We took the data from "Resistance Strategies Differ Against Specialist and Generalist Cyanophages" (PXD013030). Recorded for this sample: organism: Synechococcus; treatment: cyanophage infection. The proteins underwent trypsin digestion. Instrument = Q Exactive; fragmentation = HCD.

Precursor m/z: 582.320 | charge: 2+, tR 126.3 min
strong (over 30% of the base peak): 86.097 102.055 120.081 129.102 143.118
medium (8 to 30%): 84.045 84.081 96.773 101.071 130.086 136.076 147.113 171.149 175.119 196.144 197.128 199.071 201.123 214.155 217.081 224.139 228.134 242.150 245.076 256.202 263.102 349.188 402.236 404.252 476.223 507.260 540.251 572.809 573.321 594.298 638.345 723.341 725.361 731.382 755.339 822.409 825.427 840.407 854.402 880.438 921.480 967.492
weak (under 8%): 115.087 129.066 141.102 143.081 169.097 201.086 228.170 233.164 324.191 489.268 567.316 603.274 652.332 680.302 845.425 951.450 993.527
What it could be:
#1 (+57.02)-IIDIYSPSAK (moderate, 75%)
#2 none of these (very weak, 25%)
Measured neutral mass: 1162.625 Da
Peak annotations: 84.08 is imm K-NH3, 86.10 is imm L/I, 129.10 is y1-H2O, 130.09 is y1-NH3, 136.08 is imm Y, 143.12 is a1, 147.11 is y1, 201.12 is y2-NH3, 256.20 is a2, 402.24 is y4, 489.27 is y5, 573.32 is precursor-H2O^2+, 652.33 is y6, 880.44 is y8, 993.53 is y9